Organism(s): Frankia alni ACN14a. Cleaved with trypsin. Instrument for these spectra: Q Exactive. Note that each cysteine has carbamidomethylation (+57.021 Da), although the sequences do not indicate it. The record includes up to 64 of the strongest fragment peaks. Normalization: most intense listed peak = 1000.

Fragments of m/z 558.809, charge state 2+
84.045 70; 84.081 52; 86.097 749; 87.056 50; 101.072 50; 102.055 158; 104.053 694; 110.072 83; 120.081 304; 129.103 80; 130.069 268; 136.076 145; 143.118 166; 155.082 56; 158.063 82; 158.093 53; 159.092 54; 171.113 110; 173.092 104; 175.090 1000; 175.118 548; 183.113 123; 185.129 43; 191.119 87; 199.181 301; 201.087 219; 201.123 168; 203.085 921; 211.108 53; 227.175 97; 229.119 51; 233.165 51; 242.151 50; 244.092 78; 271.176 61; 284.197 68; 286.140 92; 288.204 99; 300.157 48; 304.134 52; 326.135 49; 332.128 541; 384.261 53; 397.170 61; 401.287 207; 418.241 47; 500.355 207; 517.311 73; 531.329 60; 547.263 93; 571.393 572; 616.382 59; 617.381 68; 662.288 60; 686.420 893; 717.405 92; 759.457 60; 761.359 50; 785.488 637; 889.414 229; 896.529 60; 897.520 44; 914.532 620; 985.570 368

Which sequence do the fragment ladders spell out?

The precursor at m/z 558.809, charge 2+, has a neutral mass of 1115.603 Da.

The y-ion series, read from the C-terminus, with a start of 19.018 (water plus a proton):
y1 175.118: +156.100 = R
y2 288.204: +113.086 = L/I
y3 401.287: +113.083 = L/I
y4 500.355: +99.068 = V
y5 571.393: +71.038 = A
y6 686.420: +115.027 = D
y7 785.488: +99.068 = V
y8 914.532: +129.044 = E
y9 985.570: +71.038 = A
The whole peptide (MH+) lies 131.04 above the last y ion, matching M

b ladder from the N-terminus, baseline proton = 1.007:
b2 203.085: +202.078 = a gap consistent with A + M, or D + S, or T + T
b3 332.128: +129.043 = E

The matching peptide is MAEVDAVLLR; 1115.601 Da is its calculated mass. Telling L from I takes more than these masses.

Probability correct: 99%
Interpreted peaks:
84.045  E-H2O immonium
86.097  L/I immonium
102.055  E immonium
104.053  M immonium
143.118  int(AV-CO)
158.093  y1-NH3
171.113  int(AV)
173.092  int(AE-CO)
175.090  a2
175.118  y1
199.181  int(LL-CO)
201.087  int(AE)
201.123  int(EV-CO)
203.085  b2
211.108  int(EV-H2O)
227.175  int(LL)
229.119  int(EV)
271.176  y2-NH3
284.197  int(AVL)
286.140  int(VDA)
288.204  y2
300.157  int(AEV)
304.134  a3
332.128  b3
384.261  y3-NH3
401.287  y3
500.355  y4
571.393  y5
686.420  y6
785.488  y7
914.532  y8
985.570  y9